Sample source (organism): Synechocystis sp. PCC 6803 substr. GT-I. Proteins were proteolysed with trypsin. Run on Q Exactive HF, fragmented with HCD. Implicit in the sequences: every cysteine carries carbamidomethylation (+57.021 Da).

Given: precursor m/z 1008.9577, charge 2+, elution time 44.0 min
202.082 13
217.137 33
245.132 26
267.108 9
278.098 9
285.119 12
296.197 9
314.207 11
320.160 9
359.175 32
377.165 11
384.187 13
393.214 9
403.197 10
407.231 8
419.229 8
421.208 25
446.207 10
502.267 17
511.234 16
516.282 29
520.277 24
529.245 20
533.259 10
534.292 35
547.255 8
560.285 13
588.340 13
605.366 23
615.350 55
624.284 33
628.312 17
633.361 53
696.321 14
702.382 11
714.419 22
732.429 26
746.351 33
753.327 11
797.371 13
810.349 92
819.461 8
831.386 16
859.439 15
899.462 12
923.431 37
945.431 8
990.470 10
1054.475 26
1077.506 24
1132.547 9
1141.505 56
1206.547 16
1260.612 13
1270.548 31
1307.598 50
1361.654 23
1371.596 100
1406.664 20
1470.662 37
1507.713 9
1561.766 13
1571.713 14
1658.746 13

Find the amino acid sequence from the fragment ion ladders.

The 2+ precursor at m/z 1008.9577 corresponds to a neutral mass of 2015.901 Da.

y series (read from the C-terminus; start 19.018, water plus a proton):
y 407.231: +388.213 = a gap (residues unknown)
y 624.284: +217.053 = a gap that may be C(+57.02) + G (this step gives no order)
y 753.327: +129.043 = E
y 810.349: +57.022 = G
y 923.431: +113.082 = L/I
y 1054.475: +131.044 = M
y 1141.505: +87.030 = S
y 1270.548: +129.043 = E
y 1371.596: +101.048 = T
y 1470.662: +99.066 = V
y 1571.713: +101.051 = T
y 1658.746: +87.033 = S
From the final y ion to the full peptide (MH+): 358.16 = a gap (residues unknown)

b ladder (N-terminus first), start = proton (1.007):
b2 245.132: +244.125 = a gap that may be F + P, or L/I + M (this step gives no order)
b3 359.175: +114.043 = N
b4 446.207: +87.032 = S
b5 547.255: +101.048 = T

Together the steps give (244.125 Da)NSTVTESMLGE(217.053 Da)(388.213 Da), with each open stretch written as its mass. L is written for L/I.

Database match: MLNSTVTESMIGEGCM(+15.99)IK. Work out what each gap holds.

ML accounts for the 244.125 gap (calc. 244.125).
GC(+57.02) accounts for the 217.053 gap (calc. 217.052).
M(+15.99)IK accounts for the 388.213 gap (calc. 388.214).
Whole peptide: calculated 2015.904 Da, measured 2015.901.

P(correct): 0.99
Fragment annotation: 1371.596 y(12); 810.349 y(7); 1141.505 y(10); 1307.598 y(12)-CH4SO; 923.431 y(8); 1470.662 y(13); 624.284 y(5); 746.351 y(7)-CH4SO; 217.137 a(2); 359.175 b(3); 1270.548 y(11); 245.132 b(2); 1054.475 y(9); 1077.506 y(10)-CH4SO; 1406.664 y(13)-CH4SO; 529.245 b(5)-H2O; 628.312 b(6)-H2O; 1206.547 y(11)-CH4SO; 859.439 y(8)-CH4SO; 1571.713 y(14); 202.082 internal NS; 560.285 y(5)-CH4SO; 1658.746 y(15); 753.327 y(6); 990.470 y(9)-CH4SO; 446.207 b(4); 1507.713 y(14)-CH4SO; 547.255 b(5); 945.431 b(9)-H2O; 407.231 y(3)